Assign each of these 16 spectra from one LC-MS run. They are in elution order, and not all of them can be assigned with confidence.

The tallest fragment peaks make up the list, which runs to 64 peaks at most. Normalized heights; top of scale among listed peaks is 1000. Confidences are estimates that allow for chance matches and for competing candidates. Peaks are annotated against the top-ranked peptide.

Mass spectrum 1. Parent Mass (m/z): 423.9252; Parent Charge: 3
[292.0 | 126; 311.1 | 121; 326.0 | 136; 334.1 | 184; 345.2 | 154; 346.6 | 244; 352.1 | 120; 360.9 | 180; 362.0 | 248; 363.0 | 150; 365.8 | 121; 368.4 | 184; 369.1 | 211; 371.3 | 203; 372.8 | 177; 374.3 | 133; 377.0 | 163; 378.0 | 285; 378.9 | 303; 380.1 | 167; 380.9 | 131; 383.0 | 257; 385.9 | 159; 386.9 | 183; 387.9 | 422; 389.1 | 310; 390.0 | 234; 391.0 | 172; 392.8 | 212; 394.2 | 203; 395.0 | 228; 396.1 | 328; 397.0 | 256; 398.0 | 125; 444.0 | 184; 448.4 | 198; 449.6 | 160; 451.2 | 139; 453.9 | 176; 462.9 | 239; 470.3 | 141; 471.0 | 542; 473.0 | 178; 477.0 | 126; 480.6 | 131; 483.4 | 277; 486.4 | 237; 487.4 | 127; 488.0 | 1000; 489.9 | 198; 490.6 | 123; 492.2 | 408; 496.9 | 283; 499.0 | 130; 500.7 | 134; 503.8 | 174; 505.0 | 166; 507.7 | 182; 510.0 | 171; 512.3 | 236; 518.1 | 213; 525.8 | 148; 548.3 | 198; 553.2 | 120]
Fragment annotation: no ion series assigned
Candidate sequences: no reliable match

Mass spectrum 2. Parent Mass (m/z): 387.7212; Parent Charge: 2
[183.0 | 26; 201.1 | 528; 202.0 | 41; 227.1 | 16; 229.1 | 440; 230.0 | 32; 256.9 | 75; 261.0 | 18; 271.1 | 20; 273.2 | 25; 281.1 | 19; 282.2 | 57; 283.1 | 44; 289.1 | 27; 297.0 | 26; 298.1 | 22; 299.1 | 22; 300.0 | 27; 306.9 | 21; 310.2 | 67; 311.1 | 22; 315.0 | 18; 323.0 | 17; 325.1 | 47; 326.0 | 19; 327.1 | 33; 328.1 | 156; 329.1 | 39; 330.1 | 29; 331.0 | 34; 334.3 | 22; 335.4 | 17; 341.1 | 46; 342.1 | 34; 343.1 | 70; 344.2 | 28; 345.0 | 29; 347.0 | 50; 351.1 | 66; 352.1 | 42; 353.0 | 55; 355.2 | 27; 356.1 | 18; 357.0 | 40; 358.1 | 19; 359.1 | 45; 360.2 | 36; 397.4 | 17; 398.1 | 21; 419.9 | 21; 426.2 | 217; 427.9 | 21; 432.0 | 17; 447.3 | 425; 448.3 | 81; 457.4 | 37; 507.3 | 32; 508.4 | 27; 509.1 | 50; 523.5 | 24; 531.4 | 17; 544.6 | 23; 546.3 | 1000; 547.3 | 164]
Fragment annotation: 201.1 (a2), 229.1 (b2), 310.2 (b3-H2O), 328.1 (b3), 447.3 (y4), 448.3 (y4 isotope), 546.3 (y5), 547.3 (y5 isotope)
Candidate sequences:
#1 DLVSNVK (80%)

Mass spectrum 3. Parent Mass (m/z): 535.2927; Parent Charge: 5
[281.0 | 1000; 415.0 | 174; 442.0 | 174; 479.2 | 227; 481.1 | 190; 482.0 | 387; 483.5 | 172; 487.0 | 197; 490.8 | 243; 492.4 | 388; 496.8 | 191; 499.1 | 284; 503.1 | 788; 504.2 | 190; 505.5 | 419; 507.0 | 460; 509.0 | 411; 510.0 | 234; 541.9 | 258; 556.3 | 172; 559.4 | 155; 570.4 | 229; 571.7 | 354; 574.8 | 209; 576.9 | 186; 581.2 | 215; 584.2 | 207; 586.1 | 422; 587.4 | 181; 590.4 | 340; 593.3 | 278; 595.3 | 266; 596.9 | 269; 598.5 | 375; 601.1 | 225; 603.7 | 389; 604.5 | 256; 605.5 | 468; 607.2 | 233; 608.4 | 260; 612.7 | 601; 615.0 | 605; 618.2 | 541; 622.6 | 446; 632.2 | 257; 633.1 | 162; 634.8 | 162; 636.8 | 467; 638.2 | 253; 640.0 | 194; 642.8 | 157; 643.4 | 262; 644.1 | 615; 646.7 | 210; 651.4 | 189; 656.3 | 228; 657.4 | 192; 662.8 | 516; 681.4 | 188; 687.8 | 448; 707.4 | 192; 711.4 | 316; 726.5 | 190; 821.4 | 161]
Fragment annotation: 595.3 (b6-H2O), 615.0 (y14+++), 618.2 (b16+++), 644.1 (y15+++), 707.4 (y5), 711.4 (y17+++), 726.5 (y11++ or b7-H2O), 821.4 (y6)
Candidate sequences:
#1 DAKKVAMSNFEKNKFINYQRIK (90%)

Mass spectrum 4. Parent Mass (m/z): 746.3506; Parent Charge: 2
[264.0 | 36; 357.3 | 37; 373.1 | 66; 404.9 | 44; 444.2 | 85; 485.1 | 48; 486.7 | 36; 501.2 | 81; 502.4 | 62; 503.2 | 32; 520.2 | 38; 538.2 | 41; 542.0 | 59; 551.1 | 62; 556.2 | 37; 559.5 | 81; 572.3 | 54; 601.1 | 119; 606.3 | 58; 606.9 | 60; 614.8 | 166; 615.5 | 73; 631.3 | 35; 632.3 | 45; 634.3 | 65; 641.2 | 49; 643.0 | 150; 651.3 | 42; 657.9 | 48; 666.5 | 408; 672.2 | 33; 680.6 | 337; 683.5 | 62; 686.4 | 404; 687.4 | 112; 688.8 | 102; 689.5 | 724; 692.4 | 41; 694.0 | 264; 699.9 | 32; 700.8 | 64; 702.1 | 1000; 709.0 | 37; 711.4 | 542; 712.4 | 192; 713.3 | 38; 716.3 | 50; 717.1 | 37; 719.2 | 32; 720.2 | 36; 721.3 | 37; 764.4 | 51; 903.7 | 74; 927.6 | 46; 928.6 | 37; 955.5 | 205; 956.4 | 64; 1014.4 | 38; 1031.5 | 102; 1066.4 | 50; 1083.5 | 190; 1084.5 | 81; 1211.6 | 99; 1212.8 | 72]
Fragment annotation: 264.0 (y2), 444.2 (b3), 520.2 (y4), 572.3 (b4), 614.8 (b9++), 680.6 (b10++), 711.4 (b5-NH3), 712.4 (b5-NH3 isotope), 764.4 (y6), 955.5 (b7-NH3), 956.4 (b7-NH3 isotope), 1031.5 (y8-NH3), 1083.5 (b8-NH3), 1084.5 (b8-NH3 isotope), 1211.6 (b9-NH3), 1212.8 (b9-NH3 isotope)
Candidate sequences:
#1 [Acetyl]-MNRQRPFQQMN (98%)

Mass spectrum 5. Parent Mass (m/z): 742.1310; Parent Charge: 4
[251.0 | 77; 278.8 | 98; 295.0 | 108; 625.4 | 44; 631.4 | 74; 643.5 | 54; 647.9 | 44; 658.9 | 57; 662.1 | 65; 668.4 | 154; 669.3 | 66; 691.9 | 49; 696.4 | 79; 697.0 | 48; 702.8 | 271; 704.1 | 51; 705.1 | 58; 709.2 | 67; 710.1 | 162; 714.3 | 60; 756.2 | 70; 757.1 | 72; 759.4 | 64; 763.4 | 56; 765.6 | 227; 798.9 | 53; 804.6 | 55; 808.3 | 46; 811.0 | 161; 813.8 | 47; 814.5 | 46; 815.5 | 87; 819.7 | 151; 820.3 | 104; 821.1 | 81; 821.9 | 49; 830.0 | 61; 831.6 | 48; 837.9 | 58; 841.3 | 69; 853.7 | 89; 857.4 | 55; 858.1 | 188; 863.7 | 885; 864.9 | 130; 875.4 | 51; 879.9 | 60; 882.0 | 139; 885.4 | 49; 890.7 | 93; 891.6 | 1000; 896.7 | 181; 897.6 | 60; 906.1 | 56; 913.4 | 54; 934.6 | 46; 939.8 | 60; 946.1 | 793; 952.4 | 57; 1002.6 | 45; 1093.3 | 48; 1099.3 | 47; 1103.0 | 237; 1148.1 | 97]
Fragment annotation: 251.0 (a2), 295.0 (y2), 853.7 (b23+++), 863.7 (y23+++), 890.7 (y15++), 891.6 (b24+++), 896.7 (y24+++), 1002.6 (b18++), 1103.0 (b20++)
Candidate sequences:
#1 DYVPPEKKAASTEKESENTVKEPIYL (90%)

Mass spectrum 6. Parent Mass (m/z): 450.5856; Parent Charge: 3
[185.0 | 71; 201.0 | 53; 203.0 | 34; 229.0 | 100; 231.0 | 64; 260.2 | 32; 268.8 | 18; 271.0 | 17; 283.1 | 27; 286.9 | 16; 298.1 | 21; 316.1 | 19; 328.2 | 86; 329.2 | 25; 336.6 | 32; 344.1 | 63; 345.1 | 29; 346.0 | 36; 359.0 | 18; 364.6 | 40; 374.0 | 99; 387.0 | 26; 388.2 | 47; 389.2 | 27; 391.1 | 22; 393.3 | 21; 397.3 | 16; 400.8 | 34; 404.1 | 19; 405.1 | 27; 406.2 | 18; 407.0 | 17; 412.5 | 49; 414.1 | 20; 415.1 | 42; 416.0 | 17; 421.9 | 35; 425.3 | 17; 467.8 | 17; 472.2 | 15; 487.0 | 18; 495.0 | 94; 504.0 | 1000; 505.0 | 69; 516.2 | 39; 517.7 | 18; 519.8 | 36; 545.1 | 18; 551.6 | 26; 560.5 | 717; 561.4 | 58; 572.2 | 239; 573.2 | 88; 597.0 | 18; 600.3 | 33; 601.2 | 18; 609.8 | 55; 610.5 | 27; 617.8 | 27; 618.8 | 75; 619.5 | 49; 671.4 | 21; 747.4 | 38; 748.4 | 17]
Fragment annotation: 203.0 (a2), 231.0 (b2), 260.2 (y2), 344.1 (b3), 374.0 (y9+++), 388.2 (y3), 495.0 (y8-H2O++), 504.0 (y8++), 560.5 (y9++), 617.8 (y10++)
Candidate sequences:
#1 DDIFSRVEKKL (98%)

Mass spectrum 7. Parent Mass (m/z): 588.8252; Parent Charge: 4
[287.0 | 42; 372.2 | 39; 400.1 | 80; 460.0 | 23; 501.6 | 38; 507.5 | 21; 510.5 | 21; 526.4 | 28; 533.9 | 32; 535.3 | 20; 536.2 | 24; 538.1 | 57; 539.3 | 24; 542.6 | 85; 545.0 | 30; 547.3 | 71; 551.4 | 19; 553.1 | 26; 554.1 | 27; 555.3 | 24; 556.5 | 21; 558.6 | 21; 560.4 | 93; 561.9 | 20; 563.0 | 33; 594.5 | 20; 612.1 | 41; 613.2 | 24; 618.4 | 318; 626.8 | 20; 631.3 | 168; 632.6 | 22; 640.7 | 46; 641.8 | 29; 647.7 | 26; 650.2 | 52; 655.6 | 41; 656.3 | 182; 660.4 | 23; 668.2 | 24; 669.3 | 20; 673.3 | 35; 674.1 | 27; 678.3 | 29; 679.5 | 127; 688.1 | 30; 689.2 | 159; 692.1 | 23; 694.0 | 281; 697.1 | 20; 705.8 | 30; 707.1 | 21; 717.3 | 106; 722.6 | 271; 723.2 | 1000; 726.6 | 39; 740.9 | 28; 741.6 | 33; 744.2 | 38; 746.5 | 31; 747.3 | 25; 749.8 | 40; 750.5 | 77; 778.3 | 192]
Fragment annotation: 618.4 (y16+++), 631.3 (y11-H2O++), 656.3 (b7-NH3), 673.3 (b7), 689.2 (y12++), 694.0 (y18+++), 723.2 (y19+++)
Candidate sequences:
#1 DASNLATRFPAHSIRNVKELL (95%)

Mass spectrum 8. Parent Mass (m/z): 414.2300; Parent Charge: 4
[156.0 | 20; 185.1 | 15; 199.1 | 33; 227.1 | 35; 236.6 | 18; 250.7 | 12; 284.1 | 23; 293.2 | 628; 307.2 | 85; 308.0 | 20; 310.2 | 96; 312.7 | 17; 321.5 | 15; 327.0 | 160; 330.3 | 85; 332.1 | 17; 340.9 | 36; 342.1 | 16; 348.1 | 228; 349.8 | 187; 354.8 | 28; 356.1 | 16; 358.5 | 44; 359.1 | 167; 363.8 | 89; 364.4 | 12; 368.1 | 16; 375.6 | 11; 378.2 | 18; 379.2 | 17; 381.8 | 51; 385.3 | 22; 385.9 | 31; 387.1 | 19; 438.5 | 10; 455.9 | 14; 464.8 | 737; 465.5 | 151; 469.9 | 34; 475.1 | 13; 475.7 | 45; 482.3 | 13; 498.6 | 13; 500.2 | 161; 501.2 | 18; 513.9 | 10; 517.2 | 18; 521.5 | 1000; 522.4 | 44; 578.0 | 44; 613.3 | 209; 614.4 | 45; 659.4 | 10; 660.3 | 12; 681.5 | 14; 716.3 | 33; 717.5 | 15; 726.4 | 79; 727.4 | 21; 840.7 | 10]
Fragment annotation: 227.1 (b2-NH3), 310.2 (y3), 348.1 (b10+++), 521.5 (b10++), 613.3 (y6), 614.4 (y6 isotope)
Candidate sequences:
#1 DKLLTAVRSGVGFGFS (75%)

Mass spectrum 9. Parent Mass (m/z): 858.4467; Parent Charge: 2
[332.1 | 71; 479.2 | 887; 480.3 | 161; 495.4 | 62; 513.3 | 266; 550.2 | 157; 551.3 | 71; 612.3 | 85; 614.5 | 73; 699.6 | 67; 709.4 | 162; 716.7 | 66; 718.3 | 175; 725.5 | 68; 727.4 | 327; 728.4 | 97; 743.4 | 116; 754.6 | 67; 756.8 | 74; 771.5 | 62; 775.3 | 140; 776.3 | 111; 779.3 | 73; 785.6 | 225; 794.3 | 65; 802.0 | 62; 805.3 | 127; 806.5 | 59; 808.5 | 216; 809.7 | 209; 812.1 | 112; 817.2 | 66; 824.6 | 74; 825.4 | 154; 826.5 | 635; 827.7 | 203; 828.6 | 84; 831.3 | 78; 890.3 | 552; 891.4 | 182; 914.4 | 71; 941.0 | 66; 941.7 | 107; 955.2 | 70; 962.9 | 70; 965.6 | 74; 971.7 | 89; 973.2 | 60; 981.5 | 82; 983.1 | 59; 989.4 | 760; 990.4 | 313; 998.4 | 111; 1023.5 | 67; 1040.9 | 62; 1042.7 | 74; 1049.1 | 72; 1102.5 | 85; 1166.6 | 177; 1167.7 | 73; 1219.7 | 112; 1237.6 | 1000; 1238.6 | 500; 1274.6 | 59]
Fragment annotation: no ion series assigned
Candidate sequences: unassigned

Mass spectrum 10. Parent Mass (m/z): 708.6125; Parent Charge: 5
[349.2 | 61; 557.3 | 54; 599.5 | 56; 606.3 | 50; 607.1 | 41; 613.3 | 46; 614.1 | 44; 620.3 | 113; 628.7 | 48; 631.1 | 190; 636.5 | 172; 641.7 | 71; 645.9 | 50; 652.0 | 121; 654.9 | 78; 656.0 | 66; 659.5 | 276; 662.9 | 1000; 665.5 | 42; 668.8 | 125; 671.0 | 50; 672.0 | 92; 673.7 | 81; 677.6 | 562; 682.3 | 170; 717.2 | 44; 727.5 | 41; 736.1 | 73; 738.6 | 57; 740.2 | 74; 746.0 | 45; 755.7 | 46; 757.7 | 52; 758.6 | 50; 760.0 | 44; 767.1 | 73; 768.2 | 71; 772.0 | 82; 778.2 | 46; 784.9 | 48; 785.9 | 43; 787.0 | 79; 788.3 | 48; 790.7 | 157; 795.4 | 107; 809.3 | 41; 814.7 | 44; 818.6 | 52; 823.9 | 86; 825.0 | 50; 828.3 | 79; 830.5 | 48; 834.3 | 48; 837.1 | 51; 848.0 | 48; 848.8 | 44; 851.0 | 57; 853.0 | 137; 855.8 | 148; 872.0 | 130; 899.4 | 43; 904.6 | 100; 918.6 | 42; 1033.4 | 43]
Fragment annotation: 636.5 (b12++), 662.9 (b13-H2O++), 672.0 (b13++), 823.9 (y22+++), 918.6 (y8)
Candidate sequences:
#1 DDPKKQSKGSTVAVEEVVKKLLKLKESKSLIN (90%)

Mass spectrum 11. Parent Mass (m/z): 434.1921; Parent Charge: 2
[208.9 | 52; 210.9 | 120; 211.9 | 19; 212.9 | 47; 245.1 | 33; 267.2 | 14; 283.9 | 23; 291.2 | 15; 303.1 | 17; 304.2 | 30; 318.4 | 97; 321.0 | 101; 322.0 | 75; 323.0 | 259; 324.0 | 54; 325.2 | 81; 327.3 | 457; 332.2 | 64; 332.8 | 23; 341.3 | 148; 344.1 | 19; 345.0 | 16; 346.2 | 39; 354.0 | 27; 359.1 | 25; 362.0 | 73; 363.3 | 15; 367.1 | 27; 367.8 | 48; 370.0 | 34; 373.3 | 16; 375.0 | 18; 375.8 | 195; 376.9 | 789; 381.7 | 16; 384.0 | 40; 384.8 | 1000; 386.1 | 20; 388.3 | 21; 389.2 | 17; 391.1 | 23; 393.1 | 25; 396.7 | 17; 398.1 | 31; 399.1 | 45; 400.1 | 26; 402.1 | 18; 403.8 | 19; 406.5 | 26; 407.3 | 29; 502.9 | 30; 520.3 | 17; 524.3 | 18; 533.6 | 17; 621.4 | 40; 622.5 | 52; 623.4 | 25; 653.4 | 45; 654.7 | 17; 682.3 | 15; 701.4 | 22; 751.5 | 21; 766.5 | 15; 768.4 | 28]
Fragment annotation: no ion series assigned
Candidate sequences: unidentified

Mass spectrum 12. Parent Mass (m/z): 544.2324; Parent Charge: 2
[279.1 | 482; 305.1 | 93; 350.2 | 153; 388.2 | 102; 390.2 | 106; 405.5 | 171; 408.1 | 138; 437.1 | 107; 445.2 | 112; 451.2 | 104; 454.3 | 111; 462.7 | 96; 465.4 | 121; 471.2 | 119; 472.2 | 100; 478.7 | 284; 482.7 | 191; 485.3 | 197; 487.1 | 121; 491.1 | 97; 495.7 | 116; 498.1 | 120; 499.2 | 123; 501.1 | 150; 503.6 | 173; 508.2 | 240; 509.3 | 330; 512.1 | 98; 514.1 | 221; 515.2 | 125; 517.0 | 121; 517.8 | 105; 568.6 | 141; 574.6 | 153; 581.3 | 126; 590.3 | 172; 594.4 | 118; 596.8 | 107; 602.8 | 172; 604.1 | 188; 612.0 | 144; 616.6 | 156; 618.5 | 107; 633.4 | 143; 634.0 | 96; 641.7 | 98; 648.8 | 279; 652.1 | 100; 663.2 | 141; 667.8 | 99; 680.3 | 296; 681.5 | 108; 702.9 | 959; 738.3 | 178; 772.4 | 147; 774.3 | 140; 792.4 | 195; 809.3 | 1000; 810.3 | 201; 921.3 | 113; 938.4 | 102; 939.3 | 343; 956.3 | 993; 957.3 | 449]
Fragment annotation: 279.1 (y2), 350.2 (b3), 390.2 (y3-H2O), 408.1 (y3), 437.1 (b4), 663.2 (b6-NH3), 680.3 (b6), 738.3 (y6), 809.3 (b7), 810.3 (b7 isotope), 938.4 (b8-H2O), 956.3 (b8), 957.3 (b8 isotope)
Candidate sequences:
#1 DAYSNEEFL (98%)

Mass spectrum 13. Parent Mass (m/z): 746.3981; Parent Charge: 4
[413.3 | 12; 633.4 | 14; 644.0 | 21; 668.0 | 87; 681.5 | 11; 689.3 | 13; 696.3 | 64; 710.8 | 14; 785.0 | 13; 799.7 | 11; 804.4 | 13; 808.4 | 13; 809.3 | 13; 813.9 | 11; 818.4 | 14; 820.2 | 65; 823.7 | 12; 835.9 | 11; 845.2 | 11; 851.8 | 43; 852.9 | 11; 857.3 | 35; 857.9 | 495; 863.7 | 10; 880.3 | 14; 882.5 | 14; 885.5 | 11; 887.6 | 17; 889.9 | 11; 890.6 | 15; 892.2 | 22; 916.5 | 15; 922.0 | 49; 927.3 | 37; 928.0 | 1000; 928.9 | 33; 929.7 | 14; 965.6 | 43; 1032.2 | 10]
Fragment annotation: no ion series assigned
Candidate sequences: unassigned

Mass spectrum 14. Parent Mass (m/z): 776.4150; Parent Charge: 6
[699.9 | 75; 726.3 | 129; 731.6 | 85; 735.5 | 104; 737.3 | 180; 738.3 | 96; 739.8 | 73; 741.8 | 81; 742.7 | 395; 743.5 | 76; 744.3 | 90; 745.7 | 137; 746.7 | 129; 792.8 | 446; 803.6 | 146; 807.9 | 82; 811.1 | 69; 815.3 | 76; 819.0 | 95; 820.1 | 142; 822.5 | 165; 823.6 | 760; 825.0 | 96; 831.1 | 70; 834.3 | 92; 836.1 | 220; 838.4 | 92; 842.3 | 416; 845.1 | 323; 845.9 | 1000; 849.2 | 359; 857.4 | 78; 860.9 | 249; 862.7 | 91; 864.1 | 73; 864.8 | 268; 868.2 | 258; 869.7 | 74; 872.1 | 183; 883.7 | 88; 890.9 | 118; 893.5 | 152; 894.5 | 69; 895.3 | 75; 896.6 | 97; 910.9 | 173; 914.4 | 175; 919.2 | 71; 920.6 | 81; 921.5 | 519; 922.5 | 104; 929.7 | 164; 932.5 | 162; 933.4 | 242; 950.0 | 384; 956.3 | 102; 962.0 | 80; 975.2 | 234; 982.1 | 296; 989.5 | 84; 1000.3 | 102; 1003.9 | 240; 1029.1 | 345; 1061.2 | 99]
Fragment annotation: no ion series assigned
Candidate sequences: no peptide assigned

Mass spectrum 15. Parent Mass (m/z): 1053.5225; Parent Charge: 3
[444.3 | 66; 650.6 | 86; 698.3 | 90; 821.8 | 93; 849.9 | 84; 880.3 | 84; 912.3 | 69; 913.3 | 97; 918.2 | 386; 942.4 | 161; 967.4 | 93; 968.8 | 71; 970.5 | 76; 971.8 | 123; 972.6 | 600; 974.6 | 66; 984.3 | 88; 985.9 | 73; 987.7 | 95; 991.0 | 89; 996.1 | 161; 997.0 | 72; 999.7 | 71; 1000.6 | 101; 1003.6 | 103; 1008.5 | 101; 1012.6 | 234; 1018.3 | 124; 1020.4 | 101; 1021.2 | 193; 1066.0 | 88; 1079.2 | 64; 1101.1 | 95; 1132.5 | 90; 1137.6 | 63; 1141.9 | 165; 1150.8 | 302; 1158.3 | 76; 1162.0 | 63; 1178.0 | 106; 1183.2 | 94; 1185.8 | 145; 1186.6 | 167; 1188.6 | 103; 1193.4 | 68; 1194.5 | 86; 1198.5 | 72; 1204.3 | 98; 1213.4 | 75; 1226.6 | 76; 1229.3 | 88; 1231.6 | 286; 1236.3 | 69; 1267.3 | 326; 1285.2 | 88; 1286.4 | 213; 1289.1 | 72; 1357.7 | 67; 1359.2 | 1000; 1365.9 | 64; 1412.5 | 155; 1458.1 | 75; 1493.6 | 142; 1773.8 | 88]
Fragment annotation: no ion series assigned
Candidate sequences: no peptide assigned

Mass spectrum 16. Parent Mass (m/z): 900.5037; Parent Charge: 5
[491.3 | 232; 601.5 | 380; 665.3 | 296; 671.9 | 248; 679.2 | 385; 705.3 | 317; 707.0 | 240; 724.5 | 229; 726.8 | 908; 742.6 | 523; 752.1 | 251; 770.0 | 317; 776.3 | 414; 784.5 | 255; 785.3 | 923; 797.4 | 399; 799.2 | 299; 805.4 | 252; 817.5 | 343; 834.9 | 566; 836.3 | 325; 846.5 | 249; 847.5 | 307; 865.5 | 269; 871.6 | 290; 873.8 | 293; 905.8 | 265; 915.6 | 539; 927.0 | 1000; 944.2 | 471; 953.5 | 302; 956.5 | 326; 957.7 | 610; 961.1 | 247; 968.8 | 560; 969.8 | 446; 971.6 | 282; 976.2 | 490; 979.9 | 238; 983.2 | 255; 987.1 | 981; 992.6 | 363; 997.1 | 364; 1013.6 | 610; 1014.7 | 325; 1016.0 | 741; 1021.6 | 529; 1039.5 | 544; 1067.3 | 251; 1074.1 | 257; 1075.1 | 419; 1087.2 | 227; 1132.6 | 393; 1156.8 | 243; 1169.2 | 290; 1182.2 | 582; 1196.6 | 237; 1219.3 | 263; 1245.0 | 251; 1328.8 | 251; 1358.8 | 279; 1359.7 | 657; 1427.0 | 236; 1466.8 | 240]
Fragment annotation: no ion series assigned
Candidate sequences: no confident match

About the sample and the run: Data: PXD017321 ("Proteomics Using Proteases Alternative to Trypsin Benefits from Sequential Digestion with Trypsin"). The analysed material came from Schizosaccharomyces pombe OY26. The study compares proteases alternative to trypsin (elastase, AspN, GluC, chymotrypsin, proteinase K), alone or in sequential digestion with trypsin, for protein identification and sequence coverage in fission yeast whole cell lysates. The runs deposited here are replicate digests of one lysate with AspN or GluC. Digestion enzyme: Asp-N. Spectra from LTQ Orbitrap Elite, fragmentation method CID. MS2 resolution: low (0.5 m/z tolerance).